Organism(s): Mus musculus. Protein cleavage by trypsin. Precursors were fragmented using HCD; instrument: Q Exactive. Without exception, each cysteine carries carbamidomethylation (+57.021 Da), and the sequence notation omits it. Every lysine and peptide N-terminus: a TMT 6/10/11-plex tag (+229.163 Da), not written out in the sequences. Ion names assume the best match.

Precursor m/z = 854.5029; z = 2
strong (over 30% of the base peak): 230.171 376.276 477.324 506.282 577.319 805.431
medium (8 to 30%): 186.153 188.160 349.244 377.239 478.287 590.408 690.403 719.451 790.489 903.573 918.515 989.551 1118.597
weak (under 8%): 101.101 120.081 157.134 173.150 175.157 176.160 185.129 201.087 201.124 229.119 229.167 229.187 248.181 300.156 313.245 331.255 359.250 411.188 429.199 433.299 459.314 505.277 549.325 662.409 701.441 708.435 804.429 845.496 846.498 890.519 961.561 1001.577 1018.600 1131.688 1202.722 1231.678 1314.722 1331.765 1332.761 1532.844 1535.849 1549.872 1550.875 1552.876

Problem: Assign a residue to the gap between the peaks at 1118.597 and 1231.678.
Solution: Between the peaks lies a gap of 113.081, matching leucine or isoleucine (L/I), for which the residue mass is 113.084.

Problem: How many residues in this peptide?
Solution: A total of 11 residues.

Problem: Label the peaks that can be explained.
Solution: 120.081 imm. F; 157.134 internal-AL-CO; 185.129 internal-AL; 201.087 internal-EA; 201.124 internal-LD-CO; 229.119 internal-LD; 230.171 cleaved tag; 300.156 internal-ALD; 349.244 a1; 359.250 y1-NH3; 376.276 y1; 377.239 b1; 429.199 internal-EALD; 459.314 y2-H2O; 477.324 y2; 478.287 a2; 506.282 b2; 549.325 a3; 577.319 b3; 590.408 y3; 662.409 a4; 690.403 b4; 701.441 y4-H2O; 719.451 y4; 790.489 y5; 805.431 b5; 845.496 precursor-H2O++; 890.519 a6; 903.573 y6; 918.515 b6; 961.561 a7; 989.551 b7; 1001.577 y7-NH3; 1018.600 y7; 1118.597 b8; 1131.688 y8; 1202.722 y9; 1231.678 b9; 1314.722 b10-H2O; 1331.765 y10; 1332.761 y10 M+1

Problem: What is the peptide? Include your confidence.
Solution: FEALDLAELTK, firm

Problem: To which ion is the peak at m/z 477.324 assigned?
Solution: m/z 477.324 represents y2, namely the last 2 residues (TK), charge 1+.

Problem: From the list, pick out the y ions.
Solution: y1, y2, y3, y4, y5, y6, y7, y8, y9 and y10.